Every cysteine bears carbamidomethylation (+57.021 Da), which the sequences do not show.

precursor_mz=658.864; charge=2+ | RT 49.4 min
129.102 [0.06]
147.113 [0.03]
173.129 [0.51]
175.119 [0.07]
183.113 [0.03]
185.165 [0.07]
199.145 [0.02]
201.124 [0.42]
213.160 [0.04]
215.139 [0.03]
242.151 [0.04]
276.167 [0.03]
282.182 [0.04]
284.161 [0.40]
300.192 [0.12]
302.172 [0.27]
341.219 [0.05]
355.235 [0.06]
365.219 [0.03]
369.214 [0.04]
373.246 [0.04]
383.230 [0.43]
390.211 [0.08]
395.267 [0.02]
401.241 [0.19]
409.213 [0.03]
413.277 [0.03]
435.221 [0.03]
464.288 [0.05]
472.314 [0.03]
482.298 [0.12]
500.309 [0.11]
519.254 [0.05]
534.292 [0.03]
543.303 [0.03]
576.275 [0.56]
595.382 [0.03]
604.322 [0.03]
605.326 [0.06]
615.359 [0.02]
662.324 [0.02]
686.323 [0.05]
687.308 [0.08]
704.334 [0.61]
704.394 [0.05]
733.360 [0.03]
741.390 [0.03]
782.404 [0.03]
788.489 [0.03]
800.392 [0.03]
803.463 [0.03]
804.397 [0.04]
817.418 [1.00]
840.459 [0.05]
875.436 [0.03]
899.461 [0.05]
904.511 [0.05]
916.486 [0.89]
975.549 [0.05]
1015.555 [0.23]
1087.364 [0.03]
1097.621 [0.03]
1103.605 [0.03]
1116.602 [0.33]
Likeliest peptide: SITVVLQGENTR
Chance of being right: 99%
Alternatives: none close
Mods: none; Monoisotopic mass: 1315.7096 Da; Explained intensity: 85%; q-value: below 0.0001; Protein's organism: Cricetulus griseus; Neutral mass: 1315.713 Da; Order taken from the database: S1-I2
Peak annotations: {"a2": 173.13, "y1": 175.12, "b2-H2O": 183.11, "int VV": 199.15, "b2": 201.12, "int IT": 215.14, "int LQ": 242.15, "y2": 276.17, "int TVV-H2O": 282.18, "b3-H2O": 284.16, "int TVV": 300.19, "b3": 302.17, "a4": 373.25, "b4-H2O": 383.23, "y3": 390.21, "b4": 401.24, "y7²⁺": 409.21, "int ITVV": 413.28, "a5": 472.31, "b5-H2O": 482.30, "b5": 500.31, "y4": 519.25, "y5": 576.28, "b6-H2O": 595.38, "y6-H2O": 686.32, "y6-NH3": 687.31, "y6": 704.33, "y7-NH3": 800.39, "y7": 817.42, "y8-NH3": 899.46, "y8": 916.49, "y9": 1015.56, "y10": 1116.60}
Probably mixed in: VLQATVVAVGSGSK, 2+, precursor 658.39. Ions: y1 147.11, b2 213.16, b3 341.22, y5 435.22, y6 534.29, y7 605.33, y8 704.39, y9 803.46, y10 904.51, y11 975.55, y12 1103.61

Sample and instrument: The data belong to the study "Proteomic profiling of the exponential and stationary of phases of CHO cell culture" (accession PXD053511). Sample from Cricetulus griseus. Conditions of this sample: strain: CHO-K1GS (non-antibody producing); material: cell pellet; medium: CD FortiCHO with 4 mM L-glutamine; treatment: cycloheximide before harvest; dose: 100 µg/ml for 5 min; time: 96 h (exponential phase). Digestion was done with trypsin. Recorded with HCD fragmentation (instrument: Orbitrap Eclipse).